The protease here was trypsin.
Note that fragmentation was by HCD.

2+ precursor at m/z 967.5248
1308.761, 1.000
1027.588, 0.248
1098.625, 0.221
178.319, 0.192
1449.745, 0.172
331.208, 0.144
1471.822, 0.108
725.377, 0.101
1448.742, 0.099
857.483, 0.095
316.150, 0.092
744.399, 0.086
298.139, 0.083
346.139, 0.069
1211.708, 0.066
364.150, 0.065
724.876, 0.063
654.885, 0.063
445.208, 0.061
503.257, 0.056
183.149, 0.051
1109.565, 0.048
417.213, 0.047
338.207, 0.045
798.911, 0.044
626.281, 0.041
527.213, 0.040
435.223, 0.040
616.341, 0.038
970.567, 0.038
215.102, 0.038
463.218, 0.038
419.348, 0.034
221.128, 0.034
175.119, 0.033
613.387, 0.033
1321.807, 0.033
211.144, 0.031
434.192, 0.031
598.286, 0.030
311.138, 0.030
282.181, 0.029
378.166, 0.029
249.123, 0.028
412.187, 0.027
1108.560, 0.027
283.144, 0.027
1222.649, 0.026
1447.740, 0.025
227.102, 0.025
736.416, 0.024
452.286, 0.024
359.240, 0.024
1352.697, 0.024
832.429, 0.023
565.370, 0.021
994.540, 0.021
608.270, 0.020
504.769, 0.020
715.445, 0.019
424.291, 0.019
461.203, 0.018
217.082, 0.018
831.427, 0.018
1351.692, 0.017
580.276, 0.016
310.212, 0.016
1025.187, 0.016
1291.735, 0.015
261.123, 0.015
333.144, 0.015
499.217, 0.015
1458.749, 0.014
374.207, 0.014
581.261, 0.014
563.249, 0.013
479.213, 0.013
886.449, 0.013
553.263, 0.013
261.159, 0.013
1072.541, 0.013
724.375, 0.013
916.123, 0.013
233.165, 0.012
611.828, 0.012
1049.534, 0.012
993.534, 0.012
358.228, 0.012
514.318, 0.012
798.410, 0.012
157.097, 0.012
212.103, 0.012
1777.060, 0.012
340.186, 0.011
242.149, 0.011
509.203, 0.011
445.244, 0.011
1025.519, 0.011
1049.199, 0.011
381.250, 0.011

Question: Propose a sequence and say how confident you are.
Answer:
* VDTFYPIAGLIQIGDGVR, 85%
* VDTFYPIAGLLQIGDGVR, 10%

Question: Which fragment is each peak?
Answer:
- internal GV, 157.097
- y1, 175.119
- internal PI-CO, 183.149
- internal PI, 211.144
- b2, 215.102
- internal DT, 217.082
- internal TF-CO, 221.128
- internal IQ, 242.149
- internal TF, 249.123
- internal YP, 261.123
- internal PIA, 282.181
- internal FY-CO, 283.144
- b3-H2O, 298.139
- internal FY, 311.138
- b3, 316.150
- y3, 331.208
- internal DTF-H2O, 346.139
- internal DTF, 364.150
- internal YPI, 374.207
- internal TFY, 412.187
- a4, 435.223
- b4-H2O, 445.208
- internal YPIA, 445.244
- internal PIAGL, 452.286
- b4, 463.218
- y5, 503.257
- internal DTFY, 527.213
- internal PIAGLI, 565.370
- a5, 598.286
- b5-H2O, 608.270
- y6, 616.341
- b5, 626.281
- y13++, 654.885
- y14++, 736.416
- y7, 744.399
- y8, 857.483
- y9, 970.567
- y10, 1027.588
- y11, 1098.625
- y12, 1211.708
- y13-NH3, 1291.735
- y13, 1308.761
- y14, 1471.822